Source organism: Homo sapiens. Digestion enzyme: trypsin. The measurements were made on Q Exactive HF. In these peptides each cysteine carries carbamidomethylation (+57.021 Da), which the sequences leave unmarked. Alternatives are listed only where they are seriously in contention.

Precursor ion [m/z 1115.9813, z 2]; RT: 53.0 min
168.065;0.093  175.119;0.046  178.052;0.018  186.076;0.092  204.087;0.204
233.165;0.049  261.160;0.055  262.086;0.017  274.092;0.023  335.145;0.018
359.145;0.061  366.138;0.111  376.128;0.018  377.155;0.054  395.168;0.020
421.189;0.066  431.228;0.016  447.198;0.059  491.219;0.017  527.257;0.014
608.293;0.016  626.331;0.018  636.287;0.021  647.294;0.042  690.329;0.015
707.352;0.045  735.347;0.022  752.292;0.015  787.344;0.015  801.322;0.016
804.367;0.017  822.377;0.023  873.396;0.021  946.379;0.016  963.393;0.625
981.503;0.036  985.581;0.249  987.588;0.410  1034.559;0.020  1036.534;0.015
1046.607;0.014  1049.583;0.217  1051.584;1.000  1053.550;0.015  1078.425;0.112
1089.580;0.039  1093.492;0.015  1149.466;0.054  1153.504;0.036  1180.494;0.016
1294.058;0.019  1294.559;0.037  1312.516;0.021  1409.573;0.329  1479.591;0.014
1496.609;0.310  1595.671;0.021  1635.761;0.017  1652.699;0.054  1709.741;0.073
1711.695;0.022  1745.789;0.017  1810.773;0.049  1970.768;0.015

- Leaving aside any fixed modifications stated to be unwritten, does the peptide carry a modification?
  No, there is none to report.

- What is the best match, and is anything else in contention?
  - FLCTGGVSPYADPNTCRGDSG (confidence 0.99)

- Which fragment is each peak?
  233.165 → a2
261.160 → b2
376.128 → NTC internal
421.189 → b3
491.219 → y5
636.287 → b6
707.352 → a7
735.347 → b7
752.292 → y7
804.367 → b8-H2O
822.377 → b8
946.379 → y9-NH3
963.393 → y9
1078.425 → y10
1149.466 → y11
1312.516 → y12
1409.573 → y13
1479.591 → y14-NH3
1496.609 → y14
1595.671 → y15
1652.699 → y16
1709.741 → y17
1810.773 → y18
1970.768 → y19

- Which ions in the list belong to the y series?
  y5, y7, y9, y10, y11, y12, y13, y14, y15, y16, y17, y18 and y19.

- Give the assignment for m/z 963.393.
  m/z 963.393 is y9: the last 9 residues (PNTCRGDSG), charge 1+.

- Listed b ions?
  b2, b3, b6, b7 and b8.